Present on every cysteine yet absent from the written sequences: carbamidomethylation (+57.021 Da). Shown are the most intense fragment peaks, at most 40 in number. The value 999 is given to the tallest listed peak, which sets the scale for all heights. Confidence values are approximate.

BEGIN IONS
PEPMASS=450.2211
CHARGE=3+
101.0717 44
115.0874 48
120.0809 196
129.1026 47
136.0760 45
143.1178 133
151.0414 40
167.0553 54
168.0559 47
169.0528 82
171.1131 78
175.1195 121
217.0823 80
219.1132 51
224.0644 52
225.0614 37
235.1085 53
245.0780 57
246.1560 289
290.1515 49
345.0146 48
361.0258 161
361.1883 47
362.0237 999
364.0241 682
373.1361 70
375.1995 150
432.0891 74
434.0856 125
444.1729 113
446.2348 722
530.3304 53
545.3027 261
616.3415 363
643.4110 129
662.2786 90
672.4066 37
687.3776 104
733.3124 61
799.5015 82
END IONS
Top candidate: DEQAFAAAVAEAR - 0.99
Mods: none
Formula: C57H89N17O21
Bonds covered: 10 of 12
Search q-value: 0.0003
Measured neutral mass: 1347.641 Da
Assignments: y1 +R 175.1195 | y2 +A 246.1560 | y3 +E 375.1995 | y4 +A 446.2348 | y5 +V 545.3027 | y6 +A 616.3415 | y7 +A 687.3776 | b2 +DE 245.0780 | b3 +Q 373.1361 | b4 +A 444.1729 | b6 +FA 662.2786 | b7 +A 733.3124 | a2 217.0823 | internal AV-CO 143.1178 | internal AV 171.1131 | internal AF 219.1132 | internal AFA 290.1515 | internal AFAA 361.1883 | immonium Q 101.0717 | immonium F 120.0809

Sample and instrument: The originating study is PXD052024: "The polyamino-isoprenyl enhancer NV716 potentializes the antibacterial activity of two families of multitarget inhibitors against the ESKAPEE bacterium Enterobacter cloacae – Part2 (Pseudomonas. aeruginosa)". Material from Pseudomonas aeruginosa BWHPSA046 was analysed. Conditions of this sample: strain: PAO1; material: total cell lysate; extract: streptavidin enrichment of desthiobiotin-clicked proteins. Digestion: trypsin. Instrument: Q Exactive Plus. Fragment m/z values are singly charged equivalents where a charge could be assigned, and as recorded otherwise.